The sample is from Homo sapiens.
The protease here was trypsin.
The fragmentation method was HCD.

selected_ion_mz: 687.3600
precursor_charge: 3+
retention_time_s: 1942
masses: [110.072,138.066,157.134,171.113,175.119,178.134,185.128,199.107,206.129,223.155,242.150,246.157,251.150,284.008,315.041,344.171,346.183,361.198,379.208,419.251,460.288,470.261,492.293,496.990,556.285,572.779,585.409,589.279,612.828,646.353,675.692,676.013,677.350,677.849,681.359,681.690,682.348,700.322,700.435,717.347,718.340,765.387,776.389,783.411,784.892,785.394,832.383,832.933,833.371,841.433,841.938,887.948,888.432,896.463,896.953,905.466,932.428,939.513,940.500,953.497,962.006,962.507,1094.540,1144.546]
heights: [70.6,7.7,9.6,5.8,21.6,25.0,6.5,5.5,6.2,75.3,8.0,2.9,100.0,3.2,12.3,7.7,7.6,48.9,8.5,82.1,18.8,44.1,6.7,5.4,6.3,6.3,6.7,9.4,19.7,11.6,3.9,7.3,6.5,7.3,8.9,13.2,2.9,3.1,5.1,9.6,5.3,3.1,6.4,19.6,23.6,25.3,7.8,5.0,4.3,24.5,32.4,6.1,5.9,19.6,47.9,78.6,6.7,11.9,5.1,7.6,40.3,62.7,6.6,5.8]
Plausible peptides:
1) HLQISQEIGDRHGELTAR, 0.99
Molecular formula: C86H142N30O29; Calculated monoisotopic mass: 2059.0559 Da; Backbone bonds with an ion: 13 of 17; Taxon: Homo sapiens; Order not shown by the fragments: S5-Q6, G9-D10, G13-E14, L15-T16
Interpreted peaks:
m/z 110.072: H immonium
m/z 171.113: internal-IG
m/z 175.119: y1
m/z 223.155: a2
m/z 242.150: internal-LQ
m/z 246.157: y2
m/z 251.150: b2
m/z 361.198: b3-H2O
m/z 379.208: b3
m/z 460.288: y4
m/z 470.261: y8(2+)
m/z 492.293: b4
m/z 556.285: y10(2+)
m/z 612.828: y11(2+)
m/z 646.353: y6
m/z 677.350: y12(2+)
m/z 677.849: y12(2+) iso1
m/z 681.359: parent-H2O(3+)
m/z 681.690: parent-NH3(3+)
m/z 783.411: y7
m/z 784.892: y14(2+)
m/z 785.394: y14(2+) iso1
m/z 841.433: y15(2+)
m/z 841.938: y15(2+) iso1
m/z 896.463: y16-H2O(2+)
m/z 896.953: y16-NH3(2+)
m/z 905.466: y16(2+)
m/z 939.513: y8
m/z 953.497: y17-NH3(2+)
m/z 962.006: y17(2+)
m/z 962.507: y17(2+) iso1
m/z 1094.540: y10-NH3